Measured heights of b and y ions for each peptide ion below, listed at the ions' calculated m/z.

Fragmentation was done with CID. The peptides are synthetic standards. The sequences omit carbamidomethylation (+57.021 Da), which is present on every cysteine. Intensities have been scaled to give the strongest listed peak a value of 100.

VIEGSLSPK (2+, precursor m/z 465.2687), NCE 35
213.160|32 "b2"
244.166|3 "y2"
331.198|6 "y3"
342.202|8 "b3"
359.193|2 "y7++"
399.224|1 "b4"
415.735|4 "y8++"
444.282|3 "y4"
531.314|2 "y5"
588.335|19 "y6"
599.340|3 "b6"
686.372|2 "b7"
717.378|100 "y7"
783.425|2 "b8"
830.462|3 "y8"

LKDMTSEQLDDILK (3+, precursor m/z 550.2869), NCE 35
242.186|12 "b2"
244.631|3 "b4++"
244.658|3 "y4++"
260.197|10 "y2"
295.154|2 "b5++"
302.171|2 "y5++"
338.670|8 "b6++"
357.213|7 "b3"
358.713|12 "y6++"
373.281|8 "y3"
403.192|35 "b7++"
422.742|23 "y7++"
467.221|47 "b8++"
487.264|87 "y8++"
488.254|42 "b4"
523.763|65 "b9++"
530.780|38 "y9++"
581.304|37 "y10++"
589.301|42 "b5"
603.335|98 "y5"
638.790|17 "b11++"
646.824|13 "y11++"
676.333|25 "b6"
695.332|37 "b12++"
704.337|27 "y12++"
716.419|100 "y6"
751.874|25 "b13++"
768.385|20 "y13++"
805.376|33 "b7"
844.477|40 "y7"
933.435|10 "b8"
973.520|5 "y8"

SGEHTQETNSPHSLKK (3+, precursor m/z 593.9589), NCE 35
275.208|4 "y2"
355.221|13 "y6++"
411.162|10 "b4"
435.683|10 "b8++"
455.759|12 "y8++"
475.324|19 "y4"
492.704|10 "b9++"
506.283|13 "y9++"
512.210|4 "b5"
536.221|8 "b10++"
584.747|100 "b11++"
612.383|8 "y5"
640.269|10 "b6"
653.276|15 "b12++"
685.357|25 "y12++"
696.792|8 "b13++"
709.436|23 "y6"
753.887|37 "y13++"
769.311|27 "b7"
796.468|13 "y7"
817.382|63 "b15++"
818.408|15 "y14++"
870.359|4 "b8"
910.510|6 "y8"
984.402|8 "b9"
1071.434|12 "b10"

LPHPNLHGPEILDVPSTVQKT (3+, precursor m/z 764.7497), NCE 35
248.160|6 "y2"
348.203|3 "b3"
376.219|6 "y3"
380.714|6 "y7++"
475.287|6 "y4"
546.783|9 "b10++"
576.335|3 "y5"
603.325|56 "b11++"
659.867|56 "b12++"
663.367|9 "y6"
665.367|6 "y12++"
672.383|6 "b6"
713.893|9 "y13++"
717.380|100 "b13++"
742.404|59 "y14++"
809.442|15 "b7"
810.933|9 "y15++"
815.441|3 "b15++"
858.957|6 "b16++"
859.488|32 "y8"
866.463|6 "b8"
867.475|6 "y16++"
909.481|9 "b17++"
924.497|6 "y17++"
959.015|32 "b18++"
973.023|41 "y18++"
974.515|62 "y9"
1023.044|76 "b19++"
1041.553|18 "y19++"
1087.599|26 "y10"
1090.079|12 "y20++"
1200.683|3 "y11"